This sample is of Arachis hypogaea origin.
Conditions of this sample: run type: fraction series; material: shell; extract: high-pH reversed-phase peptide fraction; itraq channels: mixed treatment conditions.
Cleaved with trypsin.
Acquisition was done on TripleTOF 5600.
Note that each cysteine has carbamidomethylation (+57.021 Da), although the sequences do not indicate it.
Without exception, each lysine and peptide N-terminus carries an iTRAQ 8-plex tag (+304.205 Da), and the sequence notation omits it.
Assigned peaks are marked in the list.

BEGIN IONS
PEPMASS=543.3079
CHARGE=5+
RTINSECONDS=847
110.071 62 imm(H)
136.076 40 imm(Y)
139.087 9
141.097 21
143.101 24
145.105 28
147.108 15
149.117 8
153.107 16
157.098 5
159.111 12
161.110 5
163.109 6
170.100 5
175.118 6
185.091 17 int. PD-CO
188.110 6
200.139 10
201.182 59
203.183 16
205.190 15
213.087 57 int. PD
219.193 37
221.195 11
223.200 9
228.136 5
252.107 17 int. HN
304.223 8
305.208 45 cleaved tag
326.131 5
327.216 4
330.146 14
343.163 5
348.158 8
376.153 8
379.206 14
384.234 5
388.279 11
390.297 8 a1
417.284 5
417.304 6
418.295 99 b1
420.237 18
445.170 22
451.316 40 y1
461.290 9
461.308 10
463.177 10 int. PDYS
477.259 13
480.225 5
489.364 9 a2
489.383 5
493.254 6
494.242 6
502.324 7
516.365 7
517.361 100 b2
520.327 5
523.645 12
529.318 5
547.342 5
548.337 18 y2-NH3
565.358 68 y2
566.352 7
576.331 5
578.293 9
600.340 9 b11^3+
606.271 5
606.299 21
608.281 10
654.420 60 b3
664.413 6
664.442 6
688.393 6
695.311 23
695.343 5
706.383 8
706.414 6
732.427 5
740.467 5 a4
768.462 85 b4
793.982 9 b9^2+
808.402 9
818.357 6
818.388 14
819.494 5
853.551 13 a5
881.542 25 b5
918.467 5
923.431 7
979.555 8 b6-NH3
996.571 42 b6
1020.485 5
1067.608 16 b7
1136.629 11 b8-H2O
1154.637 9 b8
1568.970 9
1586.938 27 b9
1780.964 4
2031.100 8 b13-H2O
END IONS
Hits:
1. LVHNIDASKPDYSVNK [0.99]
Modified residues: only the fixed ones | Formula: C100[13C]21H198N31[15N]3O35 | Error: -12.6 ppm | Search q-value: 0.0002 | Protein match: Cupin type-1 domain-containing protein (Ahy_A03g010686, A0A445DN63) | Position in protein: 248-263 | Organism: Arachis hypogaea | Observed mass: 2711.503 Da | Stretches of unproven order: P10-D11, Y12-V14